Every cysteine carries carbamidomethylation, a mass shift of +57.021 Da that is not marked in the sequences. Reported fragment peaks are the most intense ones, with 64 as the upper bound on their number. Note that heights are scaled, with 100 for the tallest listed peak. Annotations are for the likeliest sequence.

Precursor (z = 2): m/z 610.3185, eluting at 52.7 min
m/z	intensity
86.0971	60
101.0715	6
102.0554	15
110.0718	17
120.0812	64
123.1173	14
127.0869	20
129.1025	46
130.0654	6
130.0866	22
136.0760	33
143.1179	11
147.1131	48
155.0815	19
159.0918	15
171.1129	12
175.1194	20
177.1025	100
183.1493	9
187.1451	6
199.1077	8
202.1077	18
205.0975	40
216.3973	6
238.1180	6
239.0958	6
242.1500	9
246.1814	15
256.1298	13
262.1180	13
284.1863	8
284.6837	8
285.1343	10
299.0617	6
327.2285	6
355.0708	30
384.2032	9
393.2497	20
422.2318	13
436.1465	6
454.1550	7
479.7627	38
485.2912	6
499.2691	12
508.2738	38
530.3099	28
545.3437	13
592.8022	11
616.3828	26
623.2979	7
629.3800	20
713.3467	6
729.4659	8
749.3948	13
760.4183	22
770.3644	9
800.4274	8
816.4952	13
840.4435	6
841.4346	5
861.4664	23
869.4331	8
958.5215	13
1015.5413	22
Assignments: imm(H) at 110.0718; imm(F) at 120.0812; GP-CO internal at 127.0869; y1-H2O at 129.1025; y1-NH3 at 130.0866; y1 at 147.1131; GP internal at 155.0815; PT-CO internal at 171.1129; a2 at 177.1025; PT internal at 199.1077; b2 at 205.0975; GPT-H2O internal at 238.1180; y2 at 246.1814; GPT internal at 256.1298; b3 at 262.1180; HF internal at 285.1343; VHF internal at 384.2032; y3 at 393.2497; y7-H2O 2+ at 422.2318; y8 2+ at 479.7627; y9-H2O 2+ at 499.2691; y9 2+ at 508.2738; y4 at 530.3099; y5 at 629.3800; PTMVHF internal at 713.3467; y6 at 760.4183; y7 at 861.4664; y8 at 958.5215; y9 at 1015.5413
Possible sequences:
1) GFGPTMVHFVK, 99%
Mass error: +0.4 ppm
Intensity explained: 62%
Bonds covered: 9 of 10
Organism: Ectocarpus siliculosus

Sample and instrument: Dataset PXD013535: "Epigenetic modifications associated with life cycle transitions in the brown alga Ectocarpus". Sampled organism(s): Ectocarpus siliculosus. Sample details: strain: Ec32; material: histones from isolated nuclei; extract: acid-extracted histones, SDS-PAGE gel band, protease digest. For digestion, trypsin was used. Note that the data were acquired on Q Exactive HF-X with HCD fragmentation.